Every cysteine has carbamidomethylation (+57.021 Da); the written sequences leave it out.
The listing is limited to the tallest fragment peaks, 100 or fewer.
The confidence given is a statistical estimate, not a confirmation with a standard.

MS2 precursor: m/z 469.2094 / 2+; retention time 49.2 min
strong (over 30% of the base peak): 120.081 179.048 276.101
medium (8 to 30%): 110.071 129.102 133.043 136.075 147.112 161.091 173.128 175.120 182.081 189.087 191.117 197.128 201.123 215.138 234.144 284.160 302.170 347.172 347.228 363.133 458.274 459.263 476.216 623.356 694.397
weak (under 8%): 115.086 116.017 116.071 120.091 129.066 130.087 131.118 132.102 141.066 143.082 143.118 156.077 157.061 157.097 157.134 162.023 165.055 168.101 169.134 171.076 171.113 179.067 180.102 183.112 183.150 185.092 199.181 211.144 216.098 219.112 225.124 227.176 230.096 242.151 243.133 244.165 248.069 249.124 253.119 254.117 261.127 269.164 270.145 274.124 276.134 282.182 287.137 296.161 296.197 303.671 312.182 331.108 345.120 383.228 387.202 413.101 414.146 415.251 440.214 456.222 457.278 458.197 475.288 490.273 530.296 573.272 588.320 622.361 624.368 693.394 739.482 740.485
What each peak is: 179.048: y1 | 276.101: y2 | 363.133: y3 | 189.087: b2 | 302.170: b3 | 415.251: b4 | 345.120: y3-H2O | 171.076: b2-H2O | 284.160: b3-H2O | 161.091: a2 | 133.043: imm(C(cam))
Assignment: TSLLCSPC - 0.98
PTMs: only the fixed ones
Theoretical neutral mass: 936.4045 Da
Precursor error: -0.3 ppm

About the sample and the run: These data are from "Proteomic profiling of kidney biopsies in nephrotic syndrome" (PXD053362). The sample was prepared from Homo sapiens. Enzyme used for proteolysis: trypsin. The fragmentation method was HCD, and the measurements were made on Orbitrap Exploris 480.